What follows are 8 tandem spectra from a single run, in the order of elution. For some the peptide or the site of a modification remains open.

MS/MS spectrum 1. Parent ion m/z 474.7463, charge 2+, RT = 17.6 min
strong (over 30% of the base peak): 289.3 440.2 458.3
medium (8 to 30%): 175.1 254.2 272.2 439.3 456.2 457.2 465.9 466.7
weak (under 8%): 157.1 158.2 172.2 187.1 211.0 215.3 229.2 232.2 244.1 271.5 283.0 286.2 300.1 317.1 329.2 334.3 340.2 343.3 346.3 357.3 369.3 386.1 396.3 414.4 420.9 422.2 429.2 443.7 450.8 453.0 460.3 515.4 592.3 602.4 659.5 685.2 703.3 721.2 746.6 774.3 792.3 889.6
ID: RAEASSTAR (confidence 90%)
What each peak is: 157.1 [y1-H2O], 175.1 [y1], 357.3 [b3], 465.9 [p-H2O^2+], 466.7 [p-NH3^2+], 592.3 [y6], 792.3 [y8]

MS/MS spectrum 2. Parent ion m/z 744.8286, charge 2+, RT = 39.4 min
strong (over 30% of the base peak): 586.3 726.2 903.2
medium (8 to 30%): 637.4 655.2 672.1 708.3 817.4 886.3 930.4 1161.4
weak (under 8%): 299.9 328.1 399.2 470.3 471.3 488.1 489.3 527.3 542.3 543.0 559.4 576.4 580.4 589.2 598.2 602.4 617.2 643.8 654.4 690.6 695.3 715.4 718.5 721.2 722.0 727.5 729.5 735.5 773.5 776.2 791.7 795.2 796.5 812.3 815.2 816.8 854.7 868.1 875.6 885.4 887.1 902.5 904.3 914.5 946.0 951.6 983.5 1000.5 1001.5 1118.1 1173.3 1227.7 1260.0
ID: GGNVC[+57.0215]AIAC[+57.0215]PPGC[+57.0215]R (confidence 90%)
What each peak is: 328.1 [b4], 488.1 [b5], 489.3 [y4], 542.3 [b6-NH3], 559.4 [b6], 586.3 [y5], 654.4 [b7-H2O], 655.2 [b7-NH3], 672.1 [b7], 715.4 [a8], 726.2 [b8-NH3], 817.4 [y7], 885.4 [b9-H2O], 886.3 [b9-NH3], 887.1 [b9-NH3 M+1], 903.2 [b9], 904.3 [b9 M+1], 930.4 [y8], 1000.5 [b10], 1001.5 [y9], 1161.4 [y10]

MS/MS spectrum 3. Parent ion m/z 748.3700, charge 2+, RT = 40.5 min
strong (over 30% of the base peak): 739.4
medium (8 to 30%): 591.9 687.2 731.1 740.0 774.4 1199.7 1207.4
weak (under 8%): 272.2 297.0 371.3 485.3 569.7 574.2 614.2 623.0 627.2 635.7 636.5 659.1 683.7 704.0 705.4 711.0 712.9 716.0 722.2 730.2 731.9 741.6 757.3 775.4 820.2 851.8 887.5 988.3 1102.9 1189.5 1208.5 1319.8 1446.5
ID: QPAPNTIC[+57.0215]ENVPR (confidence 99%)
What each peak is: 272.2 [y2], 371.3 [y3], 485.3 [y4], 614.2 [y5], 635.7 [y11^2+], 705.4 [b7-NH3], 722.2 [b7], 739.4 [p-H2O^2+], 774.4 [y6], 775.4 [y6 M+1], 887.5 [y7], 988.3 [y8], 1199.7 [y10], 1207.4 [b11-NH3], 1208.5 [b11-NH3 M+1]

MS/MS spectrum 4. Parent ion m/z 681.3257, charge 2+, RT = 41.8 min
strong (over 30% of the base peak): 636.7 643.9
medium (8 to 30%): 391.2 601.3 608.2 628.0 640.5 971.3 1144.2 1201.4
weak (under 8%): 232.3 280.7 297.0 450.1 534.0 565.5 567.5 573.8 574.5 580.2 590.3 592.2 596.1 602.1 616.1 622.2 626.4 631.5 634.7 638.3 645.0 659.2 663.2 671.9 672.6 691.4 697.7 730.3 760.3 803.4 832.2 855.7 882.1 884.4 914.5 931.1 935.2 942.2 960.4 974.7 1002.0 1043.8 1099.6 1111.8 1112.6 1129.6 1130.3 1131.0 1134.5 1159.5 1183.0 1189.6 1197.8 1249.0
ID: GIGYGPGGGSGAAAAAAG (confidence 90%)
What each peak is: 391.2 [b4], 659.2 [b8], 760.3 [y11], 803.4 [b10], 914.5 [y13], 971.3 [y14], 1134.5 [y15], 1144.2 [b15]

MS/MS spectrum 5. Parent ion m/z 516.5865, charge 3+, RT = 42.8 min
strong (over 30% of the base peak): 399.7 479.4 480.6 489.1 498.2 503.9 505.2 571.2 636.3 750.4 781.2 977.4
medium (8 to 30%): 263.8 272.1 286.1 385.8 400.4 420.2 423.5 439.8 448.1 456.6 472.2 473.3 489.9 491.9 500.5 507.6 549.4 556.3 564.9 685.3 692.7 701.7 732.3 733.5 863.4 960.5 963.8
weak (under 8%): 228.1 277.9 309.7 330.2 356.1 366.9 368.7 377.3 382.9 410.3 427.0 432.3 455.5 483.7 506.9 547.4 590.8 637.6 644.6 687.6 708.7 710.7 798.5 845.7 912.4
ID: KN[+0.9840]GNGVNLNSEWSK (confidence 55%) or KNGN[+0.9840]GVNLNSEWSK (confidence 40%)
Too few site-determining ions to place the modification firmly.
What each peak is for the leading candidate: 286.1 [b6^2+], 399.7 [b8^2+], 420.2 [y3], 432.3 [y7^2+], 456.6 [b9^2+], 472.2 [b5], 489.1 [y8^2+], 500.5 [b10^2+], 549.4 [y4], 564.9 [b11^2+], 571.2 [b6], 636.3 [y5], 685.3 [b7], 732.3 [y6-H2O], 750.4 [y6], 798.5 [b8], 863.4 [y7], 912.4 [b9], 960.5 [y8-NH3], 977.4 [y8]

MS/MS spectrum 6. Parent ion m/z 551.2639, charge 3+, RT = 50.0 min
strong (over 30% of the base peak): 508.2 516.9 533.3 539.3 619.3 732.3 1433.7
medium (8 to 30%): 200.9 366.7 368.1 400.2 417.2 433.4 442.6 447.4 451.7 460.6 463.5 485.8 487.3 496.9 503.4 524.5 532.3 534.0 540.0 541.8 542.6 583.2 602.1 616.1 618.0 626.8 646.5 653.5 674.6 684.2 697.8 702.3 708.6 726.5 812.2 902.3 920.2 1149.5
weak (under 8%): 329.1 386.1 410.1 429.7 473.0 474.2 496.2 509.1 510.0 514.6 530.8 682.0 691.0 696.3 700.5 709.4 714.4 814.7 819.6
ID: AEAGASSSATSIN[+0.9840]GSVNK (confidence 98%)
What each peak is: 200.9 [b2], 329.1 [b4], 366.7 [b9^2+ or y7^2+], 400.2 [b5], 410.1 [y8^2+], 417.2 [b10^2+], 447.4 [y4], 451.7 [b11-H2O^2+ or y9-H2O^2+], 460.6 [b11^2+ or y9^2+], 496.2 [y10^2+], 508.2 [b12-H2O^2+], 516.9 [b12^2+], 530.8 [y11-H2O^2+], 539.3 [y11^2+], 583.2 [y12^2+], 618.0 [y13-H2O^2+], 619.3 [y6], 626.8 [y13^2+], 653.5 [y14-H2O^2+], 682.0 [y15-H2O^2+], 691.0 [y15^2+], 696.3 [b16^2+], 726.5 [y16^2+], 732.3 [y7 or b9], 819.6 [y8], 920.2 [b11 or y9]

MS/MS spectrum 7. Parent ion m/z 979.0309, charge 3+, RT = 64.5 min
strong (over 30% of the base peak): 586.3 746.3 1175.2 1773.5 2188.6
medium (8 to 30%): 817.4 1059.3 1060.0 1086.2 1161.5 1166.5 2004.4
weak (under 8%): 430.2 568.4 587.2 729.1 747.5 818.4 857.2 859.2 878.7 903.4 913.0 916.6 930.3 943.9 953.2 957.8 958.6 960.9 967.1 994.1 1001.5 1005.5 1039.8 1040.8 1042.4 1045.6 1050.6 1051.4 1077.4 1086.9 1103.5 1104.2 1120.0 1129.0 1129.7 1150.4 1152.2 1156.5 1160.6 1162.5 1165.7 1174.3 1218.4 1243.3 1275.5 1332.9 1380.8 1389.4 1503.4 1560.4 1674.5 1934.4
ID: NN[+0.9840]GYC[+57.0215]SC[+57.0215]SC[+57.0215]NGGGGGGN[+0.9840]VC[+57.0215]AIAC[+57.0215]PPGC[+57.0215]R (confidence 75%) or N[+0.9840]NGYC[+57.0215]SC[+57.0215]SC[+57.0215]NGGGGGGN[+0.9840]VC[+57.0215]AIAC[+57.0215]PPGC[+57.0215]R (confidence 20%)
Too few site-determining ions to place the modification firmly.
What each peak is for the leading candidate: 568.4 [y5-H2O], 586.3 [y5], 587.2 [y5 M+1], 746.3 [y6], 747.5 [y6 M+1], 817.4 [y7], 818.4 [y7 M+1], 857.2 [b7], 878.7 [b18-H2O^2+], 930.3 [y8], 1001.5 [y9], 1060.0 [b21^2+], 1086.2 [b22-H2O^2+ or b9-H2O], 1120.0 [y22^2+], 1161.5 [y10], 1162.5 [y10 M+1], 1166.5 [b23-H2O^2+], 1175.2 [b23^2+], 1218.4 [b10], 1275.5 [b11], 1389.4 [b13], 1503.4 [b15], 1560.4 [b16]

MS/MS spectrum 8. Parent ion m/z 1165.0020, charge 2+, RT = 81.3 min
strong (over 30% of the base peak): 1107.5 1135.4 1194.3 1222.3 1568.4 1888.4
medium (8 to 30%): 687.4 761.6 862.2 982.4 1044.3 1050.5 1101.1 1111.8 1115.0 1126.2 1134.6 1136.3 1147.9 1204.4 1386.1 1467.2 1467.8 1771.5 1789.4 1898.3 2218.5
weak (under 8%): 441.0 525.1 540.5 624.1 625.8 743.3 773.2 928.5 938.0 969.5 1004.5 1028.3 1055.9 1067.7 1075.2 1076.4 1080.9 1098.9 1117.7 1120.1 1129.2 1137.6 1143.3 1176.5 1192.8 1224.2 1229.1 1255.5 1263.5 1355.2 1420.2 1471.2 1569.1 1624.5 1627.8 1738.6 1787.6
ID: TDDVC[+57.0215]AVTC[+57.0215]LSPC[+57.0215]YFVPNPN (confidence 90%)
What each peak is: 441.0 [y4], 687.4 [y6], 743.3 [b7-H2O], 862.2 [b8], 1107.5 [y9], 1135.4 [b10], 1136.3 [b10 M+1], 1176.5 [y10-H2O], 1194.3 [y10], 1204.4 [b11-H2O], 1222.3 [b11], 1467.2 [y12], 1568.4 [y13], 1624.5 [b14-H2O], 1738.6 [y15], 1771.5 [b15-H2O], 1789.4 [b15], 1888.4 [b16]

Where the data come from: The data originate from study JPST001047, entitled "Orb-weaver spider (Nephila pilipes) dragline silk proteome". The sample was prepared from Nephila pilipes. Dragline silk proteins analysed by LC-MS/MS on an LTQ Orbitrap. Experimental condition: material: dragline silk. Digestion of the proteins employed trypsin. The data come from LTQ Orbitrap. Fragment m/z values are accurate only to about 0.5.